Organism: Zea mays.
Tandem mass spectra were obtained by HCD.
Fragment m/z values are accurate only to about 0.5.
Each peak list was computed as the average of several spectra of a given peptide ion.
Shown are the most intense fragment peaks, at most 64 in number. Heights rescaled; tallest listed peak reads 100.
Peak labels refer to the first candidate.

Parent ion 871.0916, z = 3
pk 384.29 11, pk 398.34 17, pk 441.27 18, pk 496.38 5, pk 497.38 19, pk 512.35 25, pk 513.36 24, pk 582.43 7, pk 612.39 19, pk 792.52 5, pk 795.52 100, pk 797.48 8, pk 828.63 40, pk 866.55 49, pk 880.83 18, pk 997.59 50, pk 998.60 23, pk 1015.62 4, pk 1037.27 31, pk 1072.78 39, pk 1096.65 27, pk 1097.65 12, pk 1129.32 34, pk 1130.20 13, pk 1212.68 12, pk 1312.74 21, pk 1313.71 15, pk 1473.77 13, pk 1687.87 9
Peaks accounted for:
- 795.52: y7
- 398.34: y7(2+)
- 866.55: y8
- 997.59: y9
- 1096.65: y10
- 1312.74: y12
- 1687.87: y15
- 1037.27: y20(2+)
- 1072.78: y21(2+)
- 1129.32: y22(2+)
- 998.60: y9 M+1
- 1097.65: y10 M+1
- 1313.71: y12 M+1
Rank 1: AIGIIAAGGEASQC(cam)TDVMAPVAHSER, probability 90%
Formula: C108H179N33O38S2; Intensity explained: 64%; Bond coverage: 9 of 25